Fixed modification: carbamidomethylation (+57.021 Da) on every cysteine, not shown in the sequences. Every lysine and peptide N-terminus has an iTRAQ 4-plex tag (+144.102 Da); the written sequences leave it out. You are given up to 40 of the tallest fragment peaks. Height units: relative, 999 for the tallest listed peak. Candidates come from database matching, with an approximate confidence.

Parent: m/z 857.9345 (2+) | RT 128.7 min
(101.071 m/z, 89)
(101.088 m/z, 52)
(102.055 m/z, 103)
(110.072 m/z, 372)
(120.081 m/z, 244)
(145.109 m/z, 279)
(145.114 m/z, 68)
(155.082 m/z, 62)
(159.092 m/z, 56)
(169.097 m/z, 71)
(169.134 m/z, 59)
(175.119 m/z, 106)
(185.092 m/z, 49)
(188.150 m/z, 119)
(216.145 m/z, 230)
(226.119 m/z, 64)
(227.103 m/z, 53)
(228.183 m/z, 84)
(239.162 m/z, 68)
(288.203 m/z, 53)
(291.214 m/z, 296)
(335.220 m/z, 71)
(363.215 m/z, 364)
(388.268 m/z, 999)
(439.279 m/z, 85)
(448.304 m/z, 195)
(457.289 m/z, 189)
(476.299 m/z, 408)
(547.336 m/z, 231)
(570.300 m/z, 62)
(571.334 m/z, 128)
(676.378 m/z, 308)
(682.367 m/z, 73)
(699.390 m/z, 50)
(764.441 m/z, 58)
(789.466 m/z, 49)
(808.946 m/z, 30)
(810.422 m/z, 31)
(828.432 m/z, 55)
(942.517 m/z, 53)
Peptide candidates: {"AFLAELEQNS[+79.9663]PK": "near certain, 99%"}
Mods: phosphorylation on S10; Molecular formula: C68[13C]6H120N17[15N]2O25P; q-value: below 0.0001; Source protein: Microtubule-actin cross-linking factor 1, isoforms 1/2/3/4 (Macf1, Q9QXZ0); Protein positions: 4474-4485; Organism: Mus musculus; Observed mass: 1713.854 Da; Order taken from the database: E7-S10
Matched peaks: 101.071: imm(Q), 102.055: imm(E), 120.081: imm(F), 145.109: tag ion, 188.150: a1, 216.145: b1, 291.214: y1, 335.220: a2, 363.215: b2, 388.268: y2, 448.304: a3, 457.289: y3-H3PO4, 476.299: b3, 547.336: b4, 571.334: y4-H3PO4, 676.378: b5, 699.390: y5-H3PO4, 789.466: b6, 808.946: parent-H3PO4²⁺, 828.432: y6-H3PO4

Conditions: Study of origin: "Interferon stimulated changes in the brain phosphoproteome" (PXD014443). Origin (species): Mus musculus. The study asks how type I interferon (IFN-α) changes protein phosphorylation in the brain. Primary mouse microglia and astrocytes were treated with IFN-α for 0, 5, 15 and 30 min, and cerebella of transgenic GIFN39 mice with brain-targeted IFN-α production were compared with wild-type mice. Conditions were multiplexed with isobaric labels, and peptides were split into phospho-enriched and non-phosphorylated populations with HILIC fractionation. The sample: material: primary astrocytes; extract: singly phosphorylated peptides; fraction: 2. The digesting enzyme was trypsin. MS instrument: Q Exactive.